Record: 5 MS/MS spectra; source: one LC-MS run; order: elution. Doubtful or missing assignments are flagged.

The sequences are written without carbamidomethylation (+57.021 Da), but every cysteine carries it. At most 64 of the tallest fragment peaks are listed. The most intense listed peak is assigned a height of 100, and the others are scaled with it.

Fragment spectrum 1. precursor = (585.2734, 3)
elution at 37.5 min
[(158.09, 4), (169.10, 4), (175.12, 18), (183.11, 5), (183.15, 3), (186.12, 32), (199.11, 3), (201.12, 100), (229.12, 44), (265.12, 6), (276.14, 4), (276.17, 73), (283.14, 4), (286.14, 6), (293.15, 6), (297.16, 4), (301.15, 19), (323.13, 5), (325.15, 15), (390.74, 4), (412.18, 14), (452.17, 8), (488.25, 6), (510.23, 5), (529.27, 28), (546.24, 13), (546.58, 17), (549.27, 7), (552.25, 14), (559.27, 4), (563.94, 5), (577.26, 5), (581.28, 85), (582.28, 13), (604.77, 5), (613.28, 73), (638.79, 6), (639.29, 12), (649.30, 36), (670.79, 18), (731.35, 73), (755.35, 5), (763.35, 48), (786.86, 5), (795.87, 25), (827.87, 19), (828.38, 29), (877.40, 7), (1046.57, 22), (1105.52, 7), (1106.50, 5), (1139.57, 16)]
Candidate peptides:
- VEGKDPLTGGEPM[Oxidation]ETR + a sodium ion in place of a proton (+21.982 Da) (site open) | 0.90
Matched peaks: [(175.12, "y1 +R"), (276.17, "y2 +T"), (552.25, "y4 +M[Oxidation]E"), (649.30, "y5 +P"), (325.15, "y5²⁺"), (613.28, "y11²⁺"), (670.79, "y12²⁺ +D"), (763.35, "y14²⁺ +GK"), (827.87, "y15²⁺ +E"), (229.12, "b2 +VE"), (286.14, "b3 +G"), (529.27, "b5 +KD"), (1105.52, "b11"), (158.09, "y1-NH3"), (488.25, "y4-CH4SO"), (293.15, "y5-CH4SO²⁺"), (581.28, "y11-CH4SO²⁺"), (604.77, "y11-NH3²⁺"), (638.79, "y12-CH4SO²⁺"), (731.35, "y14-CH4SO²⁺"), (795.87, "y15-CH4SO²⁺"), (199.11, "b4-NH3²⁺"), (201.12, "a2"), (563.94, "precursor-CH4SO³⁺"), (877.40, "precursor²⁺"), (186.12, "int. GK"), (301.15, "int. GKD"), (577.26, "int. PLTGGE[Cation:Na]"), (828.38, "y15²⁺+i")]

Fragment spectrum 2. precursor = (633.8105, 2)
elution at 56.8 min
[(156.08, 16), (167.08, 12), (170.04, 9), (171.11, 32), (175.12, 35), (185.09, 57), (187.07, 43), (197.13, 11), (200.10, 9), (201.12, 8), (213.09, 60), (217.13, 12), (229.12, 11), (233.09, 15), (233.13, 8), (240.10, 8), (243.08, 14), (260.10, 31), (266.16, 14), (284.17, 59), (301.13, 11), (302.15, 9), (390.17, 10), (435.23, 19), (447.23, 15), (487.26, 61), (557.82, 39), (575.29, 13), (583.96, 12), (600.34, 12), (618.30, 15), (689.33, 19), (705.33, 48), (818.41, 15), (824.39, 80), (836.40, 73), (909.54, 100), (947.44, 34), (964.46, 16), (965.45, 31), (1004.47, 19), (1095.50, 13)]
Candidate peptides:
- GLMQFNQYHK isolated at M+1 | 0.99
Backbone bonds with an ion: 7 of 9
Matched peaks: [(284.17, "y2 +HK"), (447.23, "y3 +Y"), (575.29, "y4 +Q"), (689.33, "y5 +N"), (836.40, "y6 +F"), (964.46, "y7 +Q"), (1095.50, "y8 +M"), (171.11, "b2 +GL"), (302.15, "b3 +M"), (266.16, "y2-H2O")]

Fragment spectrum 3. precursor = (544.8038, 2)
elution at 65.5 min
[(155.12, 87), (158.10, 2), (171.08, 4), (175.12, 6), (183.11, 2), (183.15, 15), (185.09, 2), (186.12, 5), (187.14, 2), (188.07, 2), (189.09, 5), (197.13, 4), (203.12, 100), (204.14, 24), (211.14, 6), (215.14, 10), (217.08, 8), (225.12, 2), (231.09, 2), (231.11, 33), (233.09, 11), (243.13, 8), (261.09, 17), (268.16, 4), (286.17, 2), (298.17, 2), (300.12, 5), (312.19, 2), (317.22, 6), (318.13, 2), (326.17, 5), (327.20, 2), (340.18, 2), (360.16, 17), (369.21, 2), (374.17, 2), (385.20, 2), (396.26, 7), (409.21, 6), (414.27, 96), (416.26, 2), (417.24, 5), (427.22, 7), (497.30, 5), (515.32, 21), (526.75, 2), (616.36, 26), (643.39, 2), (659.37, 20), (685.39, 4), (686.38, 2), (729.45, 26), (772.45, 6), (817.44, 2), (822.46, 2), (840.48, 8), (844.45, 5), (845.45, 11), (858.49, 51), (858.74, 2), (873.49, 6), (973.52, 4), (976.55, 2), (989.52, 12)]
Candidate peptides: no peptide assigned

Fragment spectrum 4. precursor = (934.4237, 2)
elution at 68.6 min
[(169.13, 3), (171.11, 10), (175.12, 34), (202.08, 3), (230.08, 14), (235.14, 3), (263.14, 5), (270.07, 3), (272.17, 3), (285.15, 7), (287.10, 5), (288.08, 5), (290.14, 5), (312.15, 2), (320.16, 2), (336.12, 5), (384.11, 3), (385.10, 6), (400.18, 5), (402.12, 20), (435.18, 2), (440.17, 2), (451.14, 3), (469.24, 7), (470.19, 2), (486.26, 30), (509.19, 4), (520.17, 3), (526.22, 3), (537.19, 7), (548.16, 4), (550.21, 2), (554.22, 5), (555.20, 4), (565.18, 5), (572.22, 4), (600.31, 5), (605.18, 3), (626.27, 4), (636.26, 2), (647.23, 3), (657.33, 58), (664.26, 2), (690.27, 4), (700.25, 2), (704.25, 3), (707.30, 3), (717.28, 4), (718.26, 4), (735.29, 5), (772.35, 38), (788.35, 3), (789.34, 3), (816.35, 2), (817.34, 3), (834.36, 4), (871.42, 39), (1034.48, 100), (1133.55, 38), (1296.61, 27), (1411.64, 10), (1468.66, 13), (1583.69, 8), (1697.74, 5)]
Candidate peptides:
- GINDGDYVYVDGNPVDR | 0.99
Backbone bonds with an ion: 14 of 16
Matched peaks: [(175.12, "y1 +R"), (290.14, "y2 +D"), (486.26, "y4 +PV"), (600.31, "y5 +N"), (657.33, "y6 +G"), (772.35, "y7 +D"), (871.42, "y8 +V"), (1034.48, "y9 +Y"), (1133.55, "y10 +V"), (1296.61, "y11 +Y"), (1411.64, "y12 +D"), (1468.66, "y13 +G"), (1583.69, "y14 +D"), (1697.74, "y15 +N"), (171.11, "b2 +GI"), (285.15, "b3 +N"), (400.18, "b4 +D"), (572.22, "b6 +GD"), (735.29, "b7 +Y"), (834.36, "b8 +V"), (469.24, "y4-NH3"), (440.17, "b5-NH3"), (554.22, "b6-H2O"), (555.20, "b6-NH3"), (717.28, "b7-H2O"), (718.26, "b7-NH3"), (816.35, "b8-H2O"), (707.30, "a7"), (202.08, "int. ND-CO"), (230.08, "int. ND"), (235.14, "int. YV-CO"), (263.14, "int. YV"), (287.10, "int. NDG"), (288.08, "int. DGD"), (312.15, "int. PVD"), (336.12, "int. GDY"), (402.12, "int. NDGD"), (435.18, "int. GDYV"), (451.14, "int. DGDY")]

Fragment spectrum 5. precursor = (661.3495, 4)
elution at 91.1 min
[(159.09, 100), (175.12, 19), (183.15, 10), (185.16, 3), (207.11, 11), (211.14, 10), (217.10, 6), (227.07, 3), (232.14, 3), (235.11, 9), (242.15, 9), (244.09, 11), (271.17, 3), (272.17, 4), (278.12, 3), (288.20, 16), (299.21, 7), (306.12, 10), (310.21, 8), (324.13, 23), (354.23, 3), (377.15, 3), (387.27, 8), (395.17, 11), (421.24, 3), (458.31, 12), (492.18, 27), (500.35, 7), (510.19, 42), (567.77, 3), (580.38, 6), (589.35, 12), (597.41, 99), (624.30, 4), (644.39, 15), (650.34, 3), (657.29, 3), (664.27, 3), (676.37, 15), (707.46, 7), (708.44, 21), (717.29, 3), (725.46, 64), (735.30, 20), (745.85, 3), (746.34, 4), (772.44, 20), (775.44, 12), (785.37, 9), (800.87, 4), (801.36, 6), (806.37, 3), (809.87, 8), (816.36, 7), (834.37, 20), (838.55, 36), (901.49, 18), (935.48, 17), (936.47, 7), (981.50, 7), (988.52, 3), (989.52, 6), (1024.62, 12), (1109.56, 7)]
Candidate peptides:
- EKDGYDPGAVTTGLQGDVIQPLVLR isolated at M+1 | 0.85
Backbone bonds with an ion: 7 of 24
Matched peaks: [(175.12, "y1 +R"), (288.20, "y2 +L"), (387.27, "y3 +V"), (500.35, "y4 +L"), (597.41, "y5 +P"), (299.21, "y5²⁺"), (725.46, "y6 +Q"), (838.55, "y7 +I"), (271.17, "y2-NH3"), (580.38, "y5-NH3"), (708.44, "y6-NH3"), (310.21, "int. PLV")]

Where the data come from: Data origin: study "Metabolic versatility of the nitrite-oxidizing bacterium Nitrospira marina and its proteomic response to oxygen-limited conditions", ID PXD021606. Source species: Nitrospira marina Nb-295. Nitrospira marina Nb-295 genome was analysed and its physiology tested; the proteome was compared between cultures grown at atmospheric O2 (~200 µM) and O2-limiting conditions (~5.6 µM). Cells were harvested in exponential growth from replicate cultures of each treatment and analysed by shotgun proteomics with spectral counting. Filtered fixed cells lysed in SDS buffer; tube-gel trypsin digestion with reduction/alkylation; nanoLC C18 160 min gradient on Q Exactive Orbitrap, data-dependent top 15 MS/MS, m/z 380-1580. Experimental condition: strain: Nb-295; material: cells. Protease: trypsin. Run on Q Exactive.